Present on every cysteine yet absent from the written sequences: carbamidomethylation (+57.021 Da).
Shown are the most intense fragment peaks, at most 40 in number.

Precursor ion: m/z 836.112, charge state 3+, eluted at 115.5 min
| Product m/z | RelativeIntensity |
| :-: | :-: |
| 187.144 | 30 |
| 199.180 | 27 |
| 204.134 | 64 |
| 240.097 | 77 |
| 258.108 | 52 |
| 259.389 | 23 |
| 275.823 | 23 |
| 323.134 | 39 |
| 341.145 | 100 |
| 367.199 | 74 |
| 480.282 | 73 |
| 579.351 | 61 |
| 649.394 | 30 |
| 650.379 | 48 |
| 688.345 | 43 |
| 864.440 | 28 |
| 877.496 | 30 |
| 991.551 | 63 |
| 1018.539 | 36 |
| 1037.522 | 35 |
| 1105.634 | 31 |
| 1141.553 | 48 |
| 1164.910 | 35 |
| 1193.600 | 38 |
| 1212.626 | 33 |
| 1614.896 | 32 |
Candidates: {"EQTLGPEHPAVAATLNNLAVLYGK": "highly likely"}
Modifications: none
Chemical formula: C112H180N30O35
Backbone bonds with an ion: 8 of 23
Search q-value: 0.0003
Measured neutral mass: 2505.314 Da
Order not fixed by the main ion series: E1-Q2, T3-H8, P9-L15, N16-L18, G23-K24
Peak identities: [(204.134, "y2"), (367.199, "y3"), (480.282, "y4"), (579.351, "y5"), (650.379, "y6"), (991.551, "y9"), (1614.896, "y16"), (258.108, "b2"), (240.097, "b2-H2O"), (341.145, "b3-H2O"), (1141.553, "b11-H2O")]

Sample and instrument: Sample from Homo sapiens. Digested with trypsin. Spectra from Orbitrap Fusion Lumos.